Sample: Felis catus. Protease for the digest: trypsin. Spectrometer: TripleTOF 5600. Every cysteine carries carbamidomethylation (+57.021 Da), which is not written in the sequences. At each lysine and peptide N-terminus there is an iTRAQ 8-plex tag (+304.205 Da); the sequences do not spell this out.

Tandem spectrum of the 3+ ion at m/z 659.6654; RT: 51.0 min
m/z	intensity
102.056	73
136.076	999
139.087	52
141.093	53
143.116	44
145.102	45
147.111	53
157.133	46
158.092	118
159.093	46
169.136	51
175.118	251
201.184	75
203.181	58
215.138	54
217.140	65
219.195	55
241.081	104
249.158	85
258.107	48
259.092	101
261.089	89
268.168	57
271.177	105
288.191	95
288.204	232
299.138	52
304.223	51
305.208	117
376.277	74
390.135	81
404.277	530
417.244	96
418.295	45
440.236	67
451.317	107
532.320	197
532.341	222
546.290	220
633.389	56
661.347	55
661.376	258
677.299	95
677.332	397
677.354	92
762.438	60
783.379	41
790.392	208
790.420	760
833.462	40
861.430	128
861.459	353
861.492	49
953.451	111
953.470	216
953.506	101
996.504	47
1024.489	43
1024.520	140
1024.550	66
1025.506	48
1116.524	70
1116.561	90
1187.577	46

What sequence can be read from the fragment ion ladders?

The precursor at m/z 659.6654 with charge 3+ has a neutral mass of 1975.974 Da.

y series (read from the C-terminus; start 19.018, water plus a proton):
y1 175.118: +156.100 = R
y2 288.204: +113.086 = L/I
y3 417.244: +129.040 = E
y4 546.290: +129.046 = E
y5 677.332: +131.042 = M
y7 953.470: +276.138 = a gap consistent with L/I + Y
y8 1116.524: +163.054 = Y
What is left from the last y ion to MH+: 860.46 = a stretch of undetermined residues

b ladder from the N-terminus, baseline proton = 1.007:
b1 404.277: +403.270 = V with the terminal +304.21
b2 532.341: +128.064 = Q
b3 661.376: +129.035 = E
b4 790.420: +129.044 = E
b5 861.459: +71.039 = A
b6 1024.520: +163.061 = Y
b7 1187.577: +163.057 = Y

b 1187.577 plus y 677.332 differs from the neutral mass plus two protons by 113.08 = L/I

Match: VQEEAYYLMEELR, calculated mass 1975.987 Da. Note that the steps do not separate L from I.

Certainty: 99%
Fragment matches: E immonium (102.06), Y immonium (136.08), y1-NH3 (158.09), y1 (175.12), int(EE-H2O) (241.08), int(QE) (258.11), int(EE) (259.09), int(ME) (261.09), y2-NH3 (271.18), y2 (288.20), a1 (376.28), b1 (404.28), y3 (417.24), b2 (532.34), y4 (546.29), a3 (633.39), b3 (661.38), y5 (677.33), b4 (790.42), a5 (833.46), b5 (861.46), y7 (953.47), b6 (1024.52), y8 (1116.52), b7 (1187.58)